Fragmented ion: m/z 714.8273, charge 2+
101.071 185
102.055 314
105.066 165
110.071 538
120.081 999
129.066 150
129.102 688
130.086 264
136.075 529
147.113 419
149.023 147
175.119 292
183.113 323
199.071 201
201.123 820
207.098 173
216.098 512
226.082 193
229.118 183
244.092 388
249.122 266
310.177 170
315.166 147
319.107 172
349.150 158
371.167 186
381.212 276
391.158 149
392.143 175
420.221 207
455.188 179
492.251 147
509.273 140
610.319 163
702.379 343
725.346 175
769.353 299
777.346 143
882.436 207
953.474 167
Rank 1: EVSC(cam)AIMEQAYK [99%]
Modifications: carbamidomethylation on C4; Chemical formula: C60H97N15O21S2; Calculated monoisotopic mass: 1427.6425 Da; Matched intensity: 43%; Cleavages seen: 8 of 11; Protein: Putative malic enzyme (A0A3Q0KMA4); Location: 517-528; Protein's organism: Schistosoma mansoni; Residues the ladder does not order: E1-V2, S3-C4, M7-E8
Peak annotations: [(147.11, "y(1) +K"), (310.18, "y(2) +Y"), (381.21, "y(3) +A"), (509.27, "y(4) +Q"), (769.35, "y(6) +ME"), (882.44, "y(7) +I"), (953.47, "y(8) +A"), (229.12, "b(2) +EV"), (129.10, "y(1)-H2O"), (130.09, "y(1)-NH3"), (102.06, "a(1)"), (201.12, "a(2)"), (319.11, "internal SC(cam)A"), (101.07, "imm(Q)"), (136.08, "imm(Y)")]

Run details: Sample organism: Schistosoma mansoni. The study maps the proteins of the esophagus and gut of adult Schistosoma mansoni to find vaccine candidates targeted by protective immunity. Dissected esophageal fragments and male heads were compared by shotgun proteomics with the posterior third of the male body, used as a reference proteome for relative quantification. Digestion of the proteins employed trypsin.